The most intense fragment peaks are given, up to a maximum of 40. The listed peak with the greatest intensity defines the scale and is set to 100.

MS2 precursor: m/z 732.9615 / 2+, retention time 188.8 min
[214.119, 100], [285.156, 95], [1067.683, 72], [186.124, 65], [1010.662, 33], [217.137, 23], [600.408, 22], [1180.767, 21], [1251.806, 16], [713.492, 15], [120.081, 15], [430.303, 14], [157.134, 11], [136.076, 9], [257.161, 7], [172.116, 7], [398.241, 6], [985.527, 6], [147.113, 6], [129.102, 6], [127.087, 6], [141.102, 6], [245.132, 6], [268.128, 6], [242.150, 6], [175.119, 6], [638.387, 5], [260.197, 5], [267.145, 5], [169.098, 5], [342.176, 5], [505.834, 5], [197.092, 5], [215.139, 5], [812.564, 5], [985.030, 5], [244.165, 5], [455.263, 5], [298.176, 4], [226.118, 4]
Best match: NVAIGPTVIGIGILK (0.99)
Molecular formula: C68H121N17O18; Monoisotopic mass: 1463.9076 Da; Error: +0.6 ppm; Share of listed intensity explained: 80%; Cleavages seen: 10 of 14; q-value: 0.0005; Peptide ends: one end was not made by the enzyme; Stretches of unproven order: N1-V2, P6-T7, G10-I11, G12-I13
Labelled peaks:
[214.119, 100] [b(2)], [285.156, 95] [b(3)], [1067.683, 72] [y(11)], [186.124, 65] [a(2)], [1010.662, 33] [y(10)], [217.137, 23] [unknown], [600.408, 22] [y(6)], [1180.767, 21] [y(12)], [1251.806, 16] [y(13)], [713.492, 15] [y(7)], [120.081, 15] [unknown], [430.303, 14] [y(4)], [157.134, 11] [unknown], [136.076, 9] [unknown], [257.161, 7] [a(3)], [172.116, 7] [unknown], [398.241, 6] [b(4)], [985.527, 6] [unknown], [147.113, 6] [y(1)], [129.102, 6] [y(1)-H2O], [127.087, 6] [unknown], [141.102, 6] [unknown], [245.132, 6] [unknown], [268.128, 6] [b(3)-NH3], [242.150, 6] [int AIG], [175.119, 6] [unknown], [638.387, 5] [unknown], [260.197, 5] [y(2)], [267.145, 5] [b(3)-H2O], [169.098, 5] [unknown], [342.176, 5] [unknown], [505.834, 5] [y(10)++], [197.092, 5] [b(2)-NH3], [215.139, 5] [unknown], [812.564, 5] [y(8)], [985.030, 5] [unknown], [244.165, 5] [unknown], [455.263, 5] [b(5)], [298.176, 4] [int PTV], [226.118, 4] [unknown]

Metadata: The biological material was derived from Phormidium sp. OSCR. Sample conditions: material: cell pellet; treatment: 13C-bicarbonate (2% 13C); setting: stirred photobioreactor, 16:8 h light:dark. The proteins had been digested by trypsin. The measurements used Q Exactive as the mass spectrometer and HCD for fragmentation.